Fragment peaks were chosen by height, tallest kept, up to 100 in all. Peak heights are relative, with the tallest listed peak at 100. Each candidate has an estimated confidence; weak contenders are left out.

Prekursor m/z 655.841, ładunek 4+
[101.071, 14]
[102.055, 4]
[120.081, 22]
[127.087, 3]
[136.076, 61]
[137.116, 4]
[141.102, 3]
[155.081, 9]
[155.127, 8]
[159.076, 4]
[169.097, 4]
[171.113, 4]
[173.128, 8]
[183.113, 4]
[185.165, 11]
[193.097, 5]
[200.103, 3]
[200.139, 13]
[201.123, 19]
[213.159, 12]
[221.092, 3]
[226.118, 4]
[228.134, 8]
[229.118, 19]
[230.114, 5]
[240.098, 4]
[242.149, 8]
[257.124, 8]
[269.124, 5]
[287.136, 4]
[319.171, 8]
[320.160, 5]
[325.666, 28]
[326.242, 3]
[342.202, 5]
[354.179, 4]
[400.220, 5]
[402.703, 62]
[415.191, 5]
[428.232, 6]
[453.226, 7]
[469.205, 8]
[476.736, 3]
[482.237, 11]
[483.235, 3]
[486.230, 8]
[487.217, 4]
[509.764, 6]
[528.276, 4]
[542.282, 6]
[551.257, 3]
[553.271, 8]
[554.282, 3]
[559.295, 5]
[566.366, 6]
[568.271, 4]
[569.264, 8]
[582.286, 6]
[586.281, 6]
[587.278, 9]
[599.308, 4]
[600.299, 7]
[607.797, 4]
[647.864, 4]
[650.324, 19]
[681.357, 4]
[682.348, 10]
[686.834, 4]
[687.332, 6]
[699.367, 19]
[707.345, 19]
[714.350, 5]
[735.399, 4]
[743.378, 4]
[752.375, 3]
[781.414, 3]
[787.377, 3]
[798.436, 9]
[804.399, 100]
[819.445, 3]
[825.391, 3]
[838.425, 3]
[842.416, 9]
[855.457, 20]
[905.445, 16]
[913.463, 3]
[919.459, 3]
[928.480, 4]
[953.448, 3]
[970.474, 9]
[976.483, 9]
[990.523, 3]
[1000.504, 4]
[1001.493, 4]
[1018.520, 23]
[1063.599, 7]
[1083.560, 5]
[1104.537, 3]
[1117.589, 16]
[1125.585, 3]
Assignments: 101.07 is imm(Q) | 127.09 is PG-CO internal | 136.08 is imm(Y) | 141.10 is PA-CO internal | 155.08 is PG internal | 159.08 is GT internal | 169.10 is PA internal | 171.11 is IG internal | 173.13 is SL-CO internal | 183.11 is SL-H2O internal | 185.17 is IV-CO internal | 193.10 is GY-CO internal | 200.10 is QA internal | 201.12 is SL internal | 213.16 is IV internal | 221.09 is GY internal | 226.12 is GPA internal | 230.11 is TQ internal | 257.12 is QQ internal | 269.12 is GTQ-H2O internal | 287.14 is GTQ internal | 319.17 is y3+ | 320.16 is VGY internal | 325.67 is y6++ | 326.24 is LIV internal | 354.18 is y7++ | 400.22 is IGTQ internal | 402.70 is y8++ | 415.19 is GTQQ internal | 453.23 is y9++ | 482.24 is y4+ | 486.23 is PGPAY internal | 553.27 is y5+ | 568.27 is b6-H2O+ | 586.28 is b6+ | 607.80 is y12-H2O++ | 650.32 is y6+ | 681.36 is b7-H2O+ | 686.83 is y14-H2O++ | 687.33 is y14-NH3++ | 699.37 is b7+ | 707.35 is y7+ | 743.38 is y15-H2O++ | 752.38 is y15++ | 781.41 is b8-NH3+ | 787.38 is y8-NH3+ | 798.44 is b8+ | 804.40 is y8+ | 838.43 is b9-NH3+ | 855.46 is b9+ | 905.45 is y9+ | 976.48 is y10+ | 990.52 is a10+ | 1000.50 is b10-H2O+ | 1001.49 is b10-NH3+ | 1018.52 is b10+ | 1104.54 is y11+ | 1117.59 is b11+
Leading candidate: VDGNSLIVGYVIGTQQATPGPAYSGR
Probability: 99%
Formula: C115H182N32O38; Theoretical neutral mass: 2619.3293 Da; Bonds covered: 15 of 25; Protein: Cell adhesion molecule CEACAM6 (CEACAM6, P40199); Protein's organism: Homo sapiens; Observed mass: 2619.335 Da; Order not fixed by the main ion series: V1-L6, I12-Q15, S24-R26

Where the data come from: Taxon: Homo sapiens. Experimental condition: material: breast tumour tissue (FFPE) spiked with super-SILAC mix. Digest: trypsin. Fragmentation | HCD.